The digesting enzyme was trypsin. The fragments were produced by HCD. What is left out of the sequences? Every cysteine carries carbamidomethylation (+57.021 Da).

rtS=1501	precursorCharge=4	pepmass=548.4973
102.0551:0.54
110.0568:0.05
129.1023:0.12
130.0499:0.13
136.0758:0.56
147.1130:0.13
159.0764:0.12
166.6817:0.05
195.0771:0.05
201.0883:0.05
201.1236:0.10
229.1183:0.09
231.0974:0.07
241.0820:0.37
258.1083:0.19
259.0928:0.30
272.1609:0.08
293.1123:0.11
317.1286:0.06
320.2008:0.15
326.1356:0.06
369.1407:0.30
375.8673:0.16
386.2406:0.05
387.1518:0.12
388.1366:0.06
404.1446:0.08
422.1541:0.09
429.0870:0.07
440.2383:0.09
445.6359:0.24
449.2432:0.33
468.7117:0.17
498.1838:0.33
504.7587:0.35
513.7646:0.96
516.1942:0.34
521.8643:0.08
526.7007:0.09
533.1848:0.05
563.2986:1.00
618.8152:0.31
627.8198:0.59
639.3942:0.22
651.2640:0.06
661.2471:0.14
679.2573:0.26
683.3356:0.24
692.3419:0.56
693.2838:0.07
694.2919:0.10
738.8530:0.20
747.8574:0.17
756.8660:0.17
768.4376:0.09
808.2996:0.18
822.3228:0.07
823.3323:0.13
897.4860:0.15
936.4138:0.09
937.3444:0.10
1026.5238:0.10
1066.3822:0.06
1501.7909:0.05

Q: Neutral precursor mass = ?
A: 2189.960 Da, calculated as (m/z − 1.00728) × 4.

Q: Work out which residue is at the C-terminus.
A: Lysine, written K.

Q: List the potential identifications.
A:
1) EEQEYEEEVEEEPRPAAK (prob. 99%)

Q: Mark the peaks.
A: y1 at 147.11; y4 at 386.24; y6 at 639.39; y6^2+ at 320.20; y7 at 768.44; y8 at 897.49; y8^2+ at 449.24; y9 at 1026.52; y9^2+ at 513.76; y10^2+ at 563.30; y10^3+ at 375.87; y11^2+ at 627.82; y12^2+ at 692.34; y13^2+ at 756.87; b2 at 259.09; b3 at 387.15; b4 at 516.19; b5 at 679.26; b6 at 808.30; b7 at 937.34; b8 at 1066.38; y1-H2O at 129.10; y2-NH3 at 201.12; y3-NH3 at 272.16; y8-H2O^2+ at 440.24; y9-H2O^2+ at 504.76; y11-H2O^2+ at 618.82; y12-H2O^2+ at 683.34; y13-H2O^2+ at 747.86; b2-H2O at 241.08; b3-H2O at 369.14; b4-H2O at 498.18; b5-H2O at 661.25; a1 at 102.06; a2 at 231.10; a5 at 651.26; internal EV at 229.12; internal EQ at 258.11; internal EY at 293.11; internal EEE at 388.14; internal EYE-H2O at 404.14; internal EYE at 422.15; immonium Y at 136.08

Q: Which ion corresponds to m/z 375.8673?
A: mz=375.8673; ion=y10^3+; description=the last 10 residues (VEEEPRPAAK), charge 3+